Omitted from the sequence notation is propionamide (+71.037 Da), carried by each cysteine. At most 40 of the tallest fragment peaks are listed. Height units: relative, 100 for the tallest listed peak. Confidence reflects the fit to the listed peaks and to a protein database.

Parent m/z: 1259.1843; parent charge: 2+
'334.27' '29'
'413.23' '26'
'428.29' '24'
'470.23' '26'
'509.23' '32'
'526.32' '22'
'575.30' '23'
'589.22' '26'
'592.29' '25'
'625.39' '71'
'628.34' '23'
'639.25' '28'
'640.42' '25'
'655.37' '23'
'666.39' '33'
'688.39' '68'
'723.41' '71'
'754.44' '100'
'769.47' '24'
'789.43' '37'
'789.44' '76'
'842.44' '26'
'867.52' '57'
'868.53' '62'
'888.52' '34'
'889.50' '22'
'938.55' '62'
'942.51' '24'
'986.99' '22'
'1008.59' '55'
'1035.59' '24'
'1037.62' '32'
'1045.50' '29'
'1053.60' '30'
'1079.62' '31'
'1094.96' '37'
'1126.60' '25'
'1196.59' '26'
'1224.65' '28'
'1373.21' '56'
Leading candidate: AVELLVELAS[Formyl]LQTSFVTLDEAIK, tentative; else AVELLVELASLQTS[Formyl]FVTLDEAIK, speculative; else AVELLVELASLQT[Formyl]SFVTLDEAIK, speculative
Positional isomers that this scan does not fully resolve.
Protein match: V-type proton ATPase subunit D (ATP6V1D, Q9Y5K8)
Position in protein: 141-163
Taxon: Homo sapiens
Observed mass: 2516.354 Da
Peak assignments, taking the likeliest candidate:
'334.27' '29' ?
'413.23' '26' b4
'428.29' '24' ?
'470.23' '26' ?
'509.23' '32' ?
'526.32' '22' b5
'575.30' '23' y5
'589.22' '26' ?
'592.29' '25' ?
'625.39' '71' b6
'628.34' '23' ?
'639.25' '28' ?
'640.42' '25' ?
'655.37' '23' ?
'666.39' '33' ?
'688.39' '68' y6
'723.41' '71' ?
'754.44' '100' b7
'769.47' '24' ?
'789.43' '37' y7
'789.44' '76' ?
'842.44' '26' ?
'867.52' '57' b8
'868.53' '62' b8 M+1
'888.52' '34' y8
'889.50' '22' ?
'938.55' '62' b9
'942.51' '24' ?
'986.99' '22' ?
'1008.59' '55' ?
'1035.59' '24' y9
'1037.62' '32' ?
'1045.50' '29' ?
'1053.60' '30' b10
'1079.62' '31' ?
'1094.96' '37' ?
'1126.60' '25' ?
'1196.59' '26' ?
'1224.65' '28' ?
'1373.21' '56' ?

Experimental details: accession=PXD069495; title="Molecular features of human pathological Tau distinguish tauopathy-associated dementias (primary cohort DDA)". This sample is of Homo sapiens origin. The sample: material: cerebral cortex; clinical group: Alzheimer disease; extract: sarkosyl-insoluble fraction. The digesting enzyme was trypsin. Instrument used: timsTOF Pro.